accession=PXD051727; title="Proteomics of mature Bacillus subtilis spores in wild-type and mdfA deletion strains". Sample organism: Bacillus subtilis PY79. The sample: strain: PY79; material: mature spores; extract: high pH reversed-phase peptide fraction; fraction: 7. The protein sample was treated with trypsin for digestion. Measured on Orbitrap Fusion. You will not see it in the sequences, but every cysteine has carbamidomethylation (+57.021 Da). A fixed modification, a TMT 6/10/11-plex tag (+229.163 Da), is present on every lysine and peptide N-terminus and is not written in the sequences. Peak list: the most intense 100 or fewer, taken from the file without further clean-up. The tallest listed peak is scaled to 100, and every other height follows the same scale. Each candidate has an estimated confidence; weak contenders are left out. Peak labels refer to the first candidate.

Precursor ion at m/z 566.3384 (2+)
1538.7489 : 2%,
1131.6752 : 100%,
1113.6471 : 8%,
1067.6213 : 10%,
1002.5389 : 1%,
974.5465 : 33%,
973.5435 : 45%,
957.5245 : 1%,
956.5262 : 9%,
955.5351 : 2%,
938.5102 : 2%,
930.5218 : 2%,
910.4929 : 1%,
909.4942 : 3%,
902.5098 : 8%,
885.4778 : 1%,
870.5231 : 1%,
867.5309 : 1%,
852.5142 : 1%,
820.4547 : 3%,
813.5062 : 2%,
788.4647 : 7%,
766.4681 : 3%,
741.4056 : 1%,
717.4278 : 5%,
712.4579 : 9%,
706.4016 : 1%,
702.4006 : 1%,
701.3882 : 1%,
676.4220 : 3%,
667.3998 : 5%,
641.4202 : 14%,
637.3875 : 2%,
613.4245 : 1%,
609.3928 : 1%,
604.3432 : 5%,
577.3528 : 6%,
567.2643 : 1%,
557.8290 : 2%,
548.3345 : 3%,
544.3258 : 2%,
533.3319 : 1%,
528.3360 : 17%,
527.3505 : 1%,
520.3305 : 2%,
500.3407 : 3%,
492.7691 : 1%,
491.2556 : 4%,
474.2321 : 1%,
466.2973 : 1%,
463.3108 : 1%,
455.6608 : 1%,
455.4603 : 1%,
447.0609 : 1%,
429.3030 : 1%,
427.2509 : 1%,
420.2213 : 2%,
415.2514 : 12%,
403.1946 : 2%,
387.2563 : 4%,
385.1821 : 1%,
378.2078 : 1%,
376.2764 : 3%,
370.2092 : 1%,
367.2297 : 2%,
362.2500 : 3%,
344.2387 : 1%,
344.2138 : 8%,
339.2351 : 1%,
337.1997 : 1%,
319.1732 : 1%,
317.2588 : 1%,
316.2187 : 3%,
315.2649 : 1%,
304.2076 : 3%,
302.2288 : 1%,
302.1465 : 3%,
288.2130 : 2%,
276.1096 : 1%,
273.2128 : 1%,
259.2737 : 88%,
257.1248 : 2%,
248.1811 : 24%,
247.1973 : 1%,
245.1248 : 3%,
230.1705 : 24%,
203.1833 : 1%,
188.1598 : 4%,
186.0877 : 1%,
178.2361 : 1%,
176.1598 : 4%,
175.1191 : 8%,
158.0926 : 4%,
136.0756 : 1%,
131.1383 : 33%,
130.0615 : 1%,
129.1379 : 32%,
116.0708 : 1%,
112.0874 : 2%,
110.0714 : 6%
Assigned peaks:
  175.1191 y1
  319.1732 y3
  420.2213 y4
  491.2556 y5
  604.3432 y6
  717.4278 y7
  788.4647 y8
  344.2138 b1
  415.2514 b2
  528.3360 b3
  641.4202 b4
  712.4579 b5
  813.5062 b6
  870.5231 b7
  158.0926 y1-NH3
  245.1248 y2-NH3
  302.1465 y3-NH3
  403.1946 y4-NH3
  474.2321 y5-NH3
  852.5142 b7-H2O
  316.2187 a1
  387.2563 a2
  500.3407 a3
  613.4245 a4
  557.8290 precursor-NH3^2
  1131.6752 precursor
  112.0874 immonium R-NH3
  230.1705 cleaved tag
  129.1379 tag reporter
  131.1383 tag reporter
Proposed peptide: NAIIATGSR, confident, 99%
Mods: only the fixed ones; Chemical formula: C45[13C]4H87N14[15N]O15; Calculated monoisotopic mass: 1130.6611 Da; Share of listed intensity explained: 49%; Cleavages seen: 8 of 8; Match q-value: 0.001; From protein: Dihydrolipoyl dehydrogenase (pdhD, P21880); Protein positions: 142-150; Protein's organism: Bacillus subtilis; Observed mass: 1130.662 Da